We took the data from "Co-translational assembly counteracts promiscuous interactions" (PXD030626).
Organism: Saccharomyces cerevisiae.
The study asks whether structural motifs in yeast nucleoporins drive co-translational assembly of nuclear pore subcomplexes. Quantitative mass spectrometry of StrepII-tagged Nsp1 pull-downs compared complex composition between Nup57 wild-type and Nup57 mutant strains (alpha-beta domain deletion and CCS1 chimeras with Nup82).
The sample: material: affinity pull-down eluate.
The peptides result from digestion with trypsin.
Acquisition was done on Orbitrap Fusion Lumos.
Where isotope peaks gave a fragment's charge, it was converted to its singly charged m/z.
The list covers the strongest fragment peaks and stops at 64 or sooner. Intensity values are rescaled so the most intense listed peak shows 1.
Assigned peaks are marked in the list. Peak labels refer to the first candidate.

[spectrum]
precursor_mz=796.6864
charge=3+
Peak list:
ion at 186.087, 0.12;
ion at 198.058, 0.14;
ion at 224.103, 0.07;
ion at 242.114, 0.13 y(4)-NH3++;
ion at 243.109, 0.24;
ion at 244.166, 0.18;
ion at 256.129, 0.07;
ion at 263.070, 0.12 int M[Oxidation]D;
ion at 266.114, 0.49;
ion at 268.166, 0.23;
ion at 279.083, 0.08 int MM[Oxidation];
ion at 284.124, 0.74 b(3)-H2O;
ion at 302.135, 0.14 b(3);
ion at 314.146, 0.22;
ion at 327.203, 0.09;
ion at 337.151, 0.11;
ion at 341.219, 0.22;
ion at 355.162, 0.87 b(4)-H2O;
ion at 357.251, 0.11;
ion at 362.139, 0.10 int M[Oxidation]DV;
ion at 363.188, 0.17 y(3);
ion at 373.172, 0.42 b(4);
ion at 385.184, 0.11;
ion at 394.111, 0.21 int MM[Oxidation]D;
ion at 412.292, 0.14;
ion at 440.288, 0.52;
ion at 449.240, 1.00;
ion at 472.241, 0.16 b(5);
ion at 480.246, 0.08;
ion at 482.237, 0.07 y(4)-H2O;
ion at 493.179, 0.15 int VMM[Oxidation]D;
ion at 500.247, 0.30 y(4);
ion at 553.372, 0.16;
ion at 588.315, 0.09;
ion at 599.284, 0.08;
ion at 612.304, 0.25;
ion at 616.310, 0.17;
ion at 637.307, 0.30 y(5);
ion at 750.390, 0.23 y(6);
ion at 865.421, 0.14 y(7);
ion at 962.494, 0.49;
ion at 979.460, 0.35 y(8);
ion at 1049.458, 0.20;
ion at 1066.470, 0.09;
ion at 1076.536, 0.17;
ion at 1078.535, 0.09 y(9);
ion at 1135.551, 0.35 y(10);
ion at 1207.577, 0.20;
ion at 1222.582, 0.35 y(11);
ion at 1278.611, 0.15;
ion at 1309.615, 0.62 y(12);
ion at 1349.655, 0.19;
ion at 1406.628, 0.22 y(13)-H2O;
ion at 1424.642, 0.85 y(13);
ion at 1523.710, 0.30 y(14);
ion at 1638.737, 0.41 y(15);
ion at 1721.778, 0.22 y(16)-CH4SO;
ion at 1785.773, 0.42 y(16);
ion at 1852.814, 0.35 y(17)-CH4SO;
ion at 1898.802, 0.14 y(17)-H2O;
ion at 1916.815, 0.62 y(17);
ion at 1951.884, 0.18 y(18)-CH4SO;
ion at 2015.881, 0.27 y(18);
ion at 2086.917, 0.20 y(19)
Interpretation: [Acetyl]-ASTAVMM[Oxidation]DVDSSGVNDLHHSEK [weak]; else [Acetyl]-ASTAVM[Oxidation]MDVDSSGVNDLHHSEK [weak]
The peaks do not settle the modification site.
Protein: 26S proteasome regulatory subunit RPN3 (RPN3, P40016) | Position in protein: 2-23 | Organism: Saccharomyces cerevisiae